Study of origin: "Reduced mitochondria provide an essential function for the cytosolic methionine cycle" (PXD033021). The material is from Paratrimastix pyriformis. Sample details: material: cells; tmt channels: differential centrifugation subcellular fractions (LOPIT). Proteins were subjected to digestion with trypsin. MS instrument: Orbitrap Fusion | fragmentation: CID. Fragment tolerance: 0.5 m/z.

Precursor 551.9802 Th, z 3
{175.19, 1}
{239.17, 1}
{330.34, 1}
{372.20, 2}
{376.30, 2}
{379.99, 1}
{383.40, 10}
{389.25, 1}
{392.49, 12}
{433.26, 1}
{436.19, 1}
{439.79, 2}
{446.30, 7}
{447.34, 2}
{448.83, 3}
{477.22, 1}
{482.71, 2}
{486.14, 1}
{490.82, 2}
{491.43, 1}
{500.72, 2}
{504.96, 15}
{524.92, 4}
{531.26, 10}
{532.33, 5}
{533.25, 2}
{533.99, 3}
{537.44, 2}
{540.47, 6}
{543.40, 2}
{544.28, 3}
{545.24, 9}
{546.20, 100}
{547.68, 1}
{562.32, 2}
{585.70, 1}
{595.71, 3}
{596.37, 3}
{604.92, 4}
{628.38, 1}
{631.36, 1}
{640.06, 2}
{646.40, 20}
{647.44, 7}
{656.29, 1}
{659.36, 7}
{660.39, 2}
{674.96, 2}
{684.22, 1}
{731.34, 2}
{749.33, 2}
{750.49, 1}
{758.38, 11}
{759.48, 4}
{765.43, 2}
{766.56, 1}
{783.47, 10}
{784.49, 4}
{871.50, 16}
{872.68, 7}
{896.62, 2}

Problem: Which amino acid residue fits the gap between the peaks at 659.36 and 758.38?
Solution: The gap amounts to 99.02; the matching residue is valine (V) at residue mass 99.07.

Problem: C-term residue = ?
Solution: The residue is arginine (R).

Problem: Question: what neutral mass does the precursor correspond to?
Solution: A neutral mass of 1652.919 Da follows from (m/z − 1.00728) × 3.

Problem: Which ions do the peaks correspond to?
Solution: y4 = 446.30; y5 +V = 545.24; y6 +T = 646.40; y7 +H = 783.47; y7(2+) = 392.49; y8 +L = 896.62; y8(2+) = 448.83; b2 +(+229.16)-WD = 531.26; b3 +Q = 659.36; b4 +V = 758.38; b5 +L = 871.50; b6(2+) +H = 504.96; b8(2+) +TV = 604.92; y7-H2O = 765.43; y7-H2O(2+) = 383.40; y8-H2O(2+) = 439.79; b10-H2O(2+) = 674.96; prec-H2O(3+) = 546.20; y4 13C = 447.34; y6 13C = 647.44; b3 13C = 660.39; b4 13C = 759.48; y7-H2O 13C = 766.56; y7 13C = 784.49; b5 13C = 872.68

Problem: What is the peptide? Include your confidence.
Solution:
  (+229.16)-WDQVLHTVGTLR 99%